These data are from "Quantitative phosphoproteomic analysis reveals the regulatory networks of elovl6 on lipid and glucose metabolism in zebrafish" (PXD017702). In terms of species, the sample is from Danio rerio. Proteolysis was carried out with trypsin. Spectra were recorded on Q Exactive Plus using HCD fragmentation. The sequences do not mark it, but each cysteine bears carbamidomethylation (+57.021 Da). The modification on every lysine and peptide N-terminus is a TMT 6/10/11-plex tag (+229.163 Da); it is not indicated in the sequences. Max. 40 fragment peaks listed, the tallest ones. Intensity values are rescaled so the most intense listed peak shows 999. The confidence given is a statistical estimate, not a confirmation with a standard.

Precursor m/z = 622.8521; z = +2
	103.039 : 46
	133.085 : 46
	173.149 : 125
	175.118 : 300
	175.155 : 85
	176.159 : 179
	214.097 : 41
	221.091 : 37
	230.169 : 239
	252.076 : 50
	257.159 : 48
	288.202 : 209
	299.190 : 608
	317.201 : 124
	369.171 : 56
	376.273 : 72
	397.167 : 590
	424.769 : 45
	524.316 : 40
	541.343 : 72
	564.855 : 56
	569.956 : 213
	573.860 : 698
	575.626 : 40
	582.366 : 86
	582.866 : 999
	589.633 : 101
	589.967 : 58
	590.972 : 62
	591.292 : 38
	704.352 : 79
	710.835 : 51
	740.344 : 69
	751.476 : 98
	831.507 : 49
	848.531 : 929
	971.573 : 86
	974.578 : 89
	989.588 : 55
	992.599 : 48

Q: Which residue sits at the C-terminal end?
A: Arginine, i.e. R.

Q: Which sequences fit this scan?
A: S[Phospho]PPLPAVVR
Probability correct: 0.99

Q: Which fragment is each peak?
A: 848.531 -> y8 | 573.860 -> p-H3PO4^2+ | 397.167 -> b1 | 175.118 -> y1 | 230.169 -> cleaved tag | 751.476 -> y7 | 704.352 -> b4 | 541.343 -> y5 | 369.171 -> a1 | 831.507 -> y8-NH3 | 257.159 -> y2-NH3 | 424.769 -> y8^2+ | 524.316 -> y5-NH3

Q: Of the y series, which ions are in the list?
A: y1, y5, y7 and y8.

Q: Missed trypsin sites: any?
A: None.

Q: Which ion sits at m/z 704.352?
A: m/z 704.352 = b4; the first 4 residues (SPPL), charge 1+.

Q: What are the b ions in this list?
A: b1 and b4.